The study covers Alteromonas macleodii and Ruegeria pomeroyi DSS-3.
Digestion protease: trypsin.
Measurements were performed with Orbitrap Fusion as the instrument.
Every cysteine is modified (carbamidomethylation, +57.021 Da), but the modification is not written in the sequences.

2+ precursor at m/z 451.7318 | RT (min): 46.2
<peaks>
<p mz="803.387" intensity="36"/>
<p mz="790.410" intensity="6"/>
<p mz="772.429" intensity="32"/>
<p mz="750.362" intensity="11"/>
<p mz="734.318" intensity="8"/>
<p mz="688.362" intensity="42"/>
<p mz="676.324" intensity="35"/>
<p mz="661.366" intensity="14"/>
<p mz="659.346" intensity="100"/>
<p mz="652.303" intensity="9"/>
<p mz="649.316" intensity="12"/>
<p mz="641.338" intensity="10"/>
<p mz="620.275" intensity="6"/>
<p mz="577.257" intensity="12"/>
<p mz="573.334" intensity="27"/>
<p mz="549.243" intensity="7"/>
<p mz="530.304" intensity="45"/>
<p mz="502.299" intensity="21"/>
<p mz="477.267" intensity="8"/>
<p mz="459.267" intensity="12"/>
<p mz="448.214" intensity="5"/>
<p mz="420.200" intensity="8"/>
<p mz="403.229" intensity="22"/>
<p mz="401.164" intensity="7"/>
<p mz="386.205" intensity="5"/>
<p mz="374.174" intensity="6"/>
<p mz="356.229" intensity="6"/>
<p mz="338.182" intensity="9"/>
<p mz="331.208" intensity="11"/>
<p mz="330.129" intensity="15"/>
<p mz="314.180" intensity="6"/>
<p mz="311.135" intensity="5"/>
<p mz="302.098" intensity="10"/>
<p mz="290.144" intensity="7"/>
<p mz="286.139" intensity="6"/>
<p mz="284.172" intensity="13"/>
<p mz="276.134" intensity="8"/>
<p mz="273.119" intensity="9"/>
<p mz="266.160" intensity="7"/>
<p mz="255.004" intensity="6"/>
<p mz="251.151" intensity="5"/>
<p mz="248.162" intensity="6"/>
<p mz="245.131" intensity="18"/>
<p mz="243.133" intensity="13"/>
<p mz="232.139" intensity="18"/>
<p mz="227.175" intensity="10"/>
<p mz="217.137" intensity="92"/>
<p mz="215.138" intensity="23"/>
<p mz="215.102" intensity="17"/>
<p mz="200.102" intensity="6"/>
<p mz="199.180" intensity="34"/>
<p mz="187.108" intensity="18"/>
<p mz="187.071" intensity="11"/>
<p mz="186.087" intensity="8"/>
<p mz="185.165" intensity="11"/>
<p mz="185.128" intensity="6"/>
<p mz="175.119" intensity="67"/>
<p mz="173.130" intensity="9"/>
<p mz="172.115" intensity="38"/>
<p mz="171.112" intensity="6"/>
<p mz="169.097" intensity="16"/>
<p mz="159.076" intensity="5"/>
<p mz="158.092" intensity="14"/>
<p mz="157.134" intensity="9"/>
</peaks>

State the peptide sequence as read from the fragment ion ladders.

For the precursor at m/z 451.7318 in charge state 2+, the neutral mass is 901.449 Da.

The y ladder begins at 19.018 (water plus a proton) and is read from the C-terminus:
y1 175.119: +156.101 = R
y2 290.144: +115.025 = D
y3 403.229: +113.085 = L/I
y4 502.299: +99.070 = V
y5 573.334: +71.035 = A
y6 688.362: +115.028 = D
y7 803.387: +115.025 = D
End of the y ladder to MH+: 99.07 = V

The b ions, taken from the N-terminus, build up from a proton (1.007):
b2 215.102: +214.095 = tentatively D + V, order unknown
b3 330.129: +115.027 = D
b4 401.164: +71.035 = A

Calculated mass 901.451 Da; matched peptide VDDAVIDR. These steps cannot tell L from I.

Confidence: secure, 99%
Annotation:
m/z 175.119: y_1
m/z 688.362: y_6
m/z 803.387: y_7
m/z 573.334: y_5
m/z 403.229: y_3
m/z 502.299: y_4
m/z 187.108: a_2
m/z 215.102: b_2
m/z 330.129: b_3
m/z 158.092: y_1-NH3
m/z 302.098: int. DDA
m/z 273.119: y_2-NH3
m/z 401.164: b_4
m/z 290.144: y_2
m/z 286.139: int. DAV
m/z 386.205: y_3-NH3